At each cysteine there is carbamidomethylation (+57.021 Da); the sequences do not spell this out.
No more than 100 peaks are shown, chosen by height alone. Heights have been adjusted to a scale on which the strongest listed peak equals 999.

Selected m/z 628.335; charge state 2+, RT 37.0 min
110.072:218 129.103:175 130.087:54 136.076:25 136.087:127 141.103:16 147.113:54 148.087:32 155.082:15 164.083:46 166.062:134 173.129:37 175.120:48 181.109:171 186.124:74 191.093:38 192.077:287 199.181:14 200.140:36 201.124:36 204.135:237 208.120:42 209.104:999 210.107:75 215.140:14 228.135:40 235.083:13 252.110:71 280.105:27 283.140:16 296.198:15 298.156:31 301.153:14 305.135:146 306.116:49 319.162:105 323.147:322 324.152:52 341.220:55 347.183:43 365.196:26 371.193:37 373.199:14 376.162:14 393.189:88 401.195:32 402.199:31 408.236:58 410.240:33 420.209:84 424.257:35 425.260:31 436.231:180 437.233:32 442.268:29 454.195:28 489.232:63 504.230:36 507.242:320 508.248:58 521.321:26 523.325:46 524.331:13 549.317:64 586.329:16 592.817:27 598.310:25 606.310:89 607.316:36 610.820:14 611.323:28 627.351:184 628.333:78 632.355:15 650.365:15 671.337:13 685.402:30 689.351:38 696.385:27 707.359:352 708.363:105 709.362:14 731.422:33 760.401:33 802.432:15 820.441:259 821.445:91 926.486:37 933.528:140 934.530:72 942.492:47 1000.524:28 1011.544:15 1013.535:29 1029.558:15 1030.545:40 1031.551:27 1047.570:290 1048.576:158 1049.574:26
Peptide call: AHNLITVSTDGK (prob. 0.99)
Modified residues: none | Elemental formula: C53H90N16O19 | Share of listed intensity explained: 76% | Cleavages seen: 11 of 11 | Neutral mass: 1254.655 Da | Order taken from the database: none
Identified fragments:
ion	m/z
y1	147.113
y2	204.135
y3	319.162
y4	420.209
y5	507.242
y6	606.310
y7	707.359
y8	820.441
y9	933.528
y10	1047.570
y11^2	592.817
b2	209.104
b3	323.147
b4	436.231
b5	549.317
b6	650.365
y1-H2O	129.103
y1-NH3	130.087
y2-H2O	186.124
y3-H2O	301.153
y4-H2O	402.199
y5-H2O	489.232
y7-H2O	689.351
y8-H2O	802.432
y10-H2O	1029.558
y10-NH3	1030.545
b2-H2O	191.093
b3-H2O	305.135
b6-H2O	632.355
b7-H2O	731.422
a2	181.109
a4	408.236
a5	521.321
p^2	628.333
TV-CO internal	173.129
NL-CO internal	200.140
TV internal	201.124
IT internal	215.140
NL internal	228.135
HN internal	252.110
NLI internal	341.220
HNL internal	365.196
NLIT internal	442.268
Imm-H	110.072
b2 13C	210.107
b3 13C	324.152
b4 13C	437.233
y5 13C	508.248
y6 13C	607.316
y7 13C	708.363
y7 13C2	709.362
y8 13C	821.445
y9 13C	934.530
y10-NH3 13C	1031.551
y10 13C	1048.576
y10 13C2	1049.574

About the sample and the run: Species of origin: Homo sapiens. The experiment used HCD for fragmentation.